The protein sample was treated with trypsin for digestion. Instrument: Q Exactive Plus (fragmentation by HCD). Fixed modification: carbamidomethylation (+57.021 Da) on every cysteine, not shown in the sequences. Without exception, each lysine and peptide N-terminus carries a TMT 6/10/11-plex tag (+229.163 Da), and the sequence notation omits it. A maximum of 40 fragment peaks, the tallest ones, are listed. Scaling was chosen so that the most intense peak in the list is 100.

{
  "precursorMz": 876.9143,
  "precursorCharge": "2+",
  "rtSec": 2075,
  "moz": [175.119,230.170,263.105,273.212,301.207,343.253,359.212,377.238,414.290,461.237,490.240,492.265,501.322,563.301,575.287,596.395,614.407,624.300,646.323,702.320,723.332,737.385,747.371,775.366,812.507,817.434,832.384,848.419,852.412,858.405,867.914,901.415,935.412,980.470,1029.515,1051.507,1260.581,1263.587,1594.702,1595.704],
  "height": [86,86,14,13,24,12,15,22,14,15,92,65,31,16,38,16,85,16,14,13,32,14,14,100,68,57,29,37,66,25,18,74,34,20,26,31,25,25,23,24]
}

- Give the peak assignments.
  175.119  y1
230.170  intact tag
273.212  a1
301.207  b1
461.237  b2
490.240  y3
624.300  b3
702.320  y5
737.385  b4
852.412  b5
867.914  precursor-18(2+)
901.415  y8
980.470  b7
1051.507  b8
1263.587  b10

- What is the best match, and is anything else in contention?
  ACYLDGAAPDWER
Conf.: 99%